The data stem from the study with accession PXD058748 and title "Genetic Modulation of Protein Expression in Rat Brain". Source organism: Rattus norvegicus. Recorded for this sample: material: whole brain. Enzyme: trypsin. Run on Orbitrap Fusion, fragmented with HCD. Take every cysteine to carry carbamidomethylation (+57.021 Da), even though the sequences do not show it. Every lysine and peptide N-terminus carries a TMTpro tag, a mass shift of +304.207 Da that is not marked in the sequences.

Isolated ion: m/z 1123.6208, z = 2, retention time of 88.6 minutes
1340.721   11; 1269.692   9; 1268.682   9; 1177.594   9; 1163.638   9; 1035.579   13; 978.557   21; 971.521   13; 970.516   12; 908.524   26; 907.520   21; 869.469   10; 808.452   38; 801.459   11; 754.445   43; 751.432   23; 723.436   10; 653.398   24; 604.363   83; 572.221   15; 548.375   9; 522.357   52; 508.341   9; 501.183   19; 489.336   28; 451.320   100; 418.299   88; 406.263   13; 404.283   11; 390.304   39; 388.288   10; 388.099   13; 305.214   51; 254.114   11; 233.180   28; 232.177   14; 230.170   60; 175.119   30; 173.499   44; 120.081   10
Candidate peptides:
- LADFGVAGQLTDTMAK (0.99)
Modifications: only the fixed ones | Chemical formula: C87[13C]14H166N20[15N]4O30S | Monoisotopic mass: 2245.2273 Da | Matched intensity: 67% | Bonds covered: 15 of 15 | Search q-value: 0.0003 | Measured neutral mass: 2245.227 Da
Explained peaks: y1 at 451.320; y2 at 522.357; y3 at 653.398; y4 at 754.445; y5 at 869.469; y6 at 970.516; y9 at 1268.682; b1 at 418.299; b2 at 489.336; b3 at 604.363; b4 at 751.432; b5 at 808.452; b6 at 907.520; b7 at 978.557; b8 at 1035.579; b9 at 1163.638; a1 at 390.304; a4 at 723.436; imm F at 120.081; intact tag at 305.214; y6 M+1 at 971.521; y9 M+1 at 1269.692